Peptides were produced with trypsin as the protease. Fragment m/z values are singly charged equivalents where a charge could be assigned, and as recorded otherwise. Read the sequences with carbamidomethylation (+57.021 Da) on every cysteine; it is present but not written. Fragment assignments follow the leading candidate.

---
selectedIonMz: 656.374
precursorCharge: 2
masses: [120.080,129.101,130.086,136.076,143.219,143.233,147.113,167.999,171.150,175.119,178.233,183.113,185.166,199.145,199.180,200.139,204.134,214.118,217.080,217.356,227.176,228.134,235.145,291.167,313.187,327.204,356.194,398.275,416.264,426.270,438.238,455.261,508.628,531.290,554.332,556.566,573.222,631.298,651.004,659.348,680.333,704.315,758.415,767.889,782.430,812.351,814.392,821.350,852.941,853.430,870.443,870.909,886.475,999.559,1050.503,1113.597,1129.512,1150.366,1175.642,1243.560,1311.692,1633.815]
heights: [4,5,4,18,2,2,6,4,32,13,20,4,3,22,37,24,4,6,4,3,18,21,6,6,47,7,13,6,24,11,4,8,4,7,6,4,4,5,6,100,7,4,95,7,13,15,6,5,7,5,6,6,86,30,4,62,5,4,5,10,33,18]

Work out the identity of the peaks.
y1	175.12
y4	416.26
y5	531.29
y7	659.35
y8	758.42
y9	886.48
y10	999.56
y11	1113.60
b2	199.15
b3	313.19
b4	426.27
b5	554.33
a2	171.15
a4	398.28
internal NL-CO	200.14
internal VN	214.12
internal NL	228.13
internal VNL	327.20
internal NLQ	356.19
internal VNLQ	455.26

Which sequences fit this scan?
{"VVNLQVGADGIAR": "99%"}

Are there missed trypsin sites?
None.